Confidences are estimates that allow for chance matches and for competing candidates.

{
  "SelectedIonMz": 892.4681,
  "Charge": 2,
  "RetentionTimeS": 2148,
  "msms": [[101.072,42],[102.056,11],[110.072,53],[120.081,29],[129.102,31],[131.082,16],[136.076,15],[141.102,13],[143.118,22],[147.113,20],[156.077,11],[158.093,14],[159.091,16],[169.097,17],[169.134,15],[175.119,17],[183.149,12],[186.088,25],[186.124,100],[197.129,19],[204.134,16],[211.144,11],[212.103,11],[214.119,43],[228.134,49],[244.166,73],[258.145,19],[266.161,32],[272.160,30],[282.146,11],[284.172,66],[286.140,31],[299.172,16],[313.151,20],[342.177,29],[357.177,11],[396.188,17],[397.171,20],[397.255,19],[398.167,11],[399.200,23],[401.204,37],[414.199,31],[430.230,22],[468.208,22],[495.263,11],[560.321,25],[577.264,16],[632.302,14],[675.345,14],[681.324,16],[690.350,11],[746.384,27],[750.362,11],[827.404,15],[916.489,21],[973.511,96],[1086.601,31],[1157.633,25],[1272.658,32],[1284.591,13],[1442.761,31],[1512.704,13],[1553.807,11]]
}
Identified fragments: y1 +K at 147.113, y2 +H at 284.172, y3 +I at 397.255, y4 +Y at 560.321, y5 +D at 675.345, y10 at 1086.601, y11 +A at 1157.633, y12 +D at 1272.658, y14 +GL at 1442.761, b2 +NV at 214.119, b3 +Q at 342.177, b4 +G at 399.200, y1-H2O at 129.102, y2-H2O at 266.161, y15-NH3 at 1553.807, b7-NH3 at 681.324, a2 at 186.124, int(AVG) at 228.134, int(GLD) at 286.140, int(QGL) at 299.172, int(GLDA) at 357.177, int(QGLD) at 414.199, immonium Q at 101.072, immonium H at 110.072, immonium Y at 136.076
Ranked matches: {"NVQGLDAVGGVVDYIHK": 0.99}
PTMs: none
Molecular formula: C79H126N22O25
Monoisotopic mass: 1782.9264 Da
Share of listed intensity explained: 50%
Bond coverage: 11 of 16
Order not shown by the fragments: N1-V2, V8-V12

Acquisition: The sample was prepared from Methylomonas sp. Sample details: strain: DH-1; material: cells; medium: nitrate mineral salts medium with 20% methane. Enzyme used for proteolysis: trypsin. These are HCD spectra acquired on Q Exactive Plus.